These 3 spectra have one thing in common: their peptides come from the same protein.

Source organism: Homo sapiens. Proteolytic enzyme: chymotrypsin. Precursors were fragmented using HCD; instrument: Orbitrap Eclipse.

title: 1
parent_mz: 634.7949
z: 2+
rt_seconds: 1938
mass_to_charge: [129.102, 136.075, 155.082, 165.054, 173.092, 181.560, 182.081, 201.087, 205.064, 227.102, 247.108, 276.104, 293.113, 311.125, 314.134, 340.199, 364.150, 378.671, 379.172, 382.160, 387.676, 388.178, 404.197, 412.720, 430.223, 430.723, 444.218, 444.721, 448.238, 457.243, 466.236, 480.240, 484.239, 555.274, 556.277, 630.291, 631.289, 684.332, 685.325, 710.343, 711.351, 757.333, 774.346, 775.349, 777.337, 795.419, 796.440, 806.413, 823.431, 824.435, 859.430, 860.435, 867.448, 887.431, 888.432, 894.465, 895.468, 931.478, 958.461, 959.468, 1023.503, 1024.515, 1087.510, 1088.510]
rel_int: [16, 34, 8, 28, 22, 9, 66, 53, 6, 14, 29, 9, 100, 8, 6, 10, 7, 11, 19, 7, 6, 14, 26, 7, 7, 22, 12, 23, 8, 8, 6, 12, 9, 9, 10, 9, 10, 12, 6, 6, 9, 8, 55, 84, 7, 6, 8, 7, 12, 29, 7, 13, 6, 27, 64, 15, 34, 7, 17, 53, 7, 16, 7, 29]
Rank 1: KM(+15.99)GAPESGLAEY [very strong]
Peak identities: 136.075: imm. Y, 182.081: y1, 276.104: internal-M(+15.99)GA, 293.113: y2-H2O, 311.125: y2, 314.134: internal-PES, 340.199: b4-CH4SO, 364.150: y3-H2O, 378.671: b8-H2O²⁺, 382.160: y3, 387.676: b8²⁺, 404.197: b4, 444.218: b9²⁺, 484.239: internal-PESGL, 555.274: internal-PESGLA, 630.291: b6, 710.343: b8-CH4SO, 774.346: b8, 823.431: b9-CH4SO, 859.430: a9, 887.431: b9, 894.465: b10-CH4SO, 958.461: b10, 1087.510: b11

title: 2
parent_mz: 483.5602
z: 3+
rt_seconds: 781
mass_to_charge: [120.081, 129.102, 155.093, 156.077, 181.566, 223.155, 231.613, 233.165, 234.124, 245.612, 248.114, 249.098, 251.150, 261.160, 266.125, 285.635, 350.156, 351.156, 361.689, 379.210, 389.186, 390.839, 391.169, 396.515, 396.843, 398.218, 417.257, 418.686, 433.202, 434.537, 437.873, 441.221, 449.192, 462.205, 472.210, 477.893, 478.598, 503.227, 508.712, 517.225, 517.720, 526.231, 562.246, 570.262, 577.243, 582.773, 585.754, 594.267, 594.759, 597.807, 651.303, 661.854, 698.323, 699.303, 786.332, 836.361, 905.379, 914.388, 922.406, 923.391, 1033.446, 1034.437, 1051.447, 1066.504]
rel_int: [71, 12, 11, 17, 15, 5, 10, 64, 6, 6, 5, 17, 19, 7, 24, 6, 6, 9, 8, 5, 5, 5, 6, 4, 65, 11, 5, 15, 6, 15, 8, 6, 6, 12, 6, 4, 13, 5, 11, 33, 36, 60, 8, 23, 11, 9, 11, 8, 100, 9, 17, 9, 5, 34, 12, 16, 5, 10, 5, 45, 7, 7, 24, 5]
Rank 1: FLHQSHEEREH [very strong]
Peak identities: 120.081: imm. F, 156.077: y1, 223.155: internal-LH-CO, 233.165: a2, 251.150: internal-LH, 261.160: b2, 266.125: internal-HQ, 285.635: y4²⁺, 350.156: y5²⁺, 351.156: y8³⁺, 379.210: internal-LHQ, 396.843: y9³⁺, 398.218: b3, 418.686: y6²⁺, 434.537: y10³⁺, 441.221: y3, 462.205: y7²⁺, 517.225: y8-H2O²⁺, 517.720: y8-NH3²⁺, 526.231: y8²⁺, 570.262: y4, 582.773: b9²⁺, 585.754: y9-H2O²⁺, 594.759: y9²⁺, 651.303: y10²⁺, 699.303: y5, 836.361: y6, 905.379: y7-H2O, 923.391: y7, 1033.446: y8-H2O, 1034.437: y8-NH3, 1051.447: y8

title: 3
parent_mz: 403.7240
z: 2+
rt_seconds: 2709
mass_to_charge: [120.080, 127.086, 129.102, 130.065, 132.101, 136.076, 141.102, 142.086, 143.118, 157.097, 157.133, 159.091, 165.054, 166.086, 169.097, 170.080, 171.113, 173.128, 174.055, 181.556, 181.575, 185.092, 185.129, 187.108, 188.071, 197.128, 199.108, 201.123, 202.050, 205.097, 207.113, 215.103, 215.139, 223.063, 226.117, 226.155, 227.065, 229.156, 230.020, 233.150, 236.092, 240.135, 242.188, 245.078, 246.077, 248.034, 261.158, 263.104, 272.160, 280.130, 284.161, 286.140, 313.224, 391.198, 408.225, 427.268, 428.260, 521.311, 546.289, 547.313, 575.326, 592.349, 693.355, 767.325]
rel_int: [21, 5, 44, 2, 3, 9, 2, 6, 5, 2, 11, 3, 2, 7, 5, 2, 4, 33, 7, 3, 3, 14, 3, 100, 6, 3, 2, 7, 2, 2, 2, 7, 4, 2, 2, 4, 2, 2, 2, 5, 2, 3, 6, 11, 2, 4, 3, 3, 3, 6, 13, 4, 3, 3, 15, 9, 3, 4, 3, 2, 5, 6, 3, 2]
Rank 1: DVALKNF [very strong]
Peak identities: 120.080: imm. F, 166.086: y1, 187.108: a2, 215.103: b2, 261.158: y4²⁺, 263.104: y2-NH3, 280.130: y2, 286.140: b3, 313.224: internal-ALK, 391.198: y3-NH3, 408.225: y3, 427.268: internal-ALKN, 521.311: y4, 575.326: y5-NH3, 592.349: y5

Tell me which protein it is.
Ferritin heavy chain (FTH1, P02794).

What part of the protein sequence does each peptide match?
DVALKNF (46-52), FLHQSHEEREH (56-66), KMGAPESGLAEY (158-169).

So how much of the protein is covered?
30/183 residues (16%).